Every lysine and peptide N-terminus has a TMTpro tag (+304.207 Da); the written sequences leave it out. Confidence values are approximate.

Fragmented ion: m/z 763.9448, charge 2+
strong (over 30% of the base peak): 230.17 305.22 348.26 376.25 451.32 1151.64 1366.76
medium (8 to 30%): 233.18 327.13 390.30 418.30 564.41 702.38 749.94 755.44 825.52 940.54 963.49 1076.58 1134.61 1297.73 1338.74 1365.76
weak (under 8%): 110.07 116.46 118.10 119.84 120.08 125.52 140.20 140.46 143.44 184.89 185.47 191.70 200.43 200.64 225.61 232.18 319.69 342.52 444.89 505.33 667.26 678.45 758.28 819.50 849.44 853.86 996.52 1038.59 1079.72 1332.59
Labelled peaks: 451.32 [y1] | 564.41 [y2] | 678.45 [y3] | 825.52 [y4] | 940.54 [y5] | 1151.64 [y7] | 376.25 [b1] | 702.38 [b4] | 849.44 [b5] | 963.49 [b6] | 1076.58 [b7] | 1134.61 [y7-NH3] | 348.26 [a1] | 755.44 [p-NH3++] | 327.13 [internal PND] | 120.08 [imm F] | 305.22 [cleaved tag]
Putative peptide: APNDFNLK - 0.99
Modified residues: only the fixed ones
Molecular formula: C57[13C]14H113N13[15N]4O19
Precursor mass error: +0.0 ppm
Explained intensity: 58%
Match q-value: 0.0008
Observed mass: 1525.875 Da

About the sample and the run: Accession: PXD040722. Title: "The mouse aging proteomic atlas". Biological source: Mus musculus. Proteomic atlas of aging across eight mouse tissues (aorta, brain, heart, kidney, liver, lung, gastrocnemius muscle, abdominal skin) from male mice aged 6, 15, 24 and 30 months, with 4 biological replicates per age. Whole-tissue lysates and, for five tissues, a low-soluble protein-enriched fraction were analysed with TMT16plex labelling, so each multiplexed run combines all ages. Recorded for this sample: strain: C57BL/6J; genotype: wild type; mixed in run: ages 6, 15, 24 and 30 months. Proteolysis: trypsin. The instrument in this experiment was Orbitrap Fusion Lumos.